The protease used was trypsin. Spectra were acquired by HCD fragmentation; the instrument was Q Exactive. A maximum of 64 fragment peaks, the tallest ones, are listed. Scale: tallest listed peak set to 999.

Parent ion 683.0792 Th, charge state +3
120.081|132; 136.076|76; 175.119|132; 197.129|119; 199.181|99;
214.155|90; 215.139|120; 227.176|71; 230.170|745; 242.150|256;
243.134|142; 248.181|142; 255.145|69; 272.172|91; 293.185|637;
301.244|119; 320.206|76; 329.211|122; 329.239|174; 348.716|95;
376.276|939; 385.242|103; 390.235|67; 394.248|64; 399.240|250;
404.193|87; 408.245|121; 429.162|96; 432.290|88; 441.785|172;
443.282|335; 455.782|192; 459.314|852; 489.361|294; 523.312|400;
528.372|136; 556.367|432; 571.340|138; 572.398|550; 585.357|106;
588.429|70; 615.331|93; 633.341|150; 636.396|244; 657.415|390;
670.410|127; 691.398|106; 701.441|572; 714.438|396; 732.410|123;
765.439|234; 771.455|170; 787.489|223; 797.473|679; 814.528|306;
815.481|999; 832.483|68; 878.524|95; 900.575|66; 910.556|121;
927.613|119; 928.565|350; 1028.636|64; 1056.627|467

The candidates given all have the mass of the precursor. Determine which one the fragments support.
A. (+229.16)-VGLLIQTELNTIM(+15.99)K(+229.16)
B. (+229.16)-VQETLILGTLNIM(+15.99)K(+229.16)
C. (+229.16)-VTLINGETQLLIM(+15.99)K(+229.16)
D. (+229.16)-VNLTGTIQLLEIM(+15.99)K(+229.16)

Candidate D, (+229.16)-VNLTGTIQLLEIM(+15.99)K(+229.16). In terms of matched b and y ions, the counts are 4 for A, 4 for B, 4 for C and 13 for D.

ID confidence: 0.99
Interpreted peaks:
mz,ion
197.129,internal-LT-H2O
199.181,internal-LL-CO
214.155,internal-IQ-CO
215.139,internal-LT
227.176,internal-LL
230.170,cleaved tag
242.150,internal-IQ
243.134,internal-LE
301.244,a1
329.239,b1
376.276,y1
443.282,b2
459.314,y2-CH4SO
523.312,y2
528.372,a3
556.367,b3
572.398,y3-CH4SO
636.396,y3
657.415,b4
701.441,y4-CH4SO
714.438,b5
765.439,y4
787.489,a6
797.473,b6-H2O
814.528,y5-CH4SO
815.481,b6
878.524,y5
900.575,a7
910.556,b7-H2O
927.613,y6-CH4SO
928.565,b7
1028.636,a8
1056.627,b8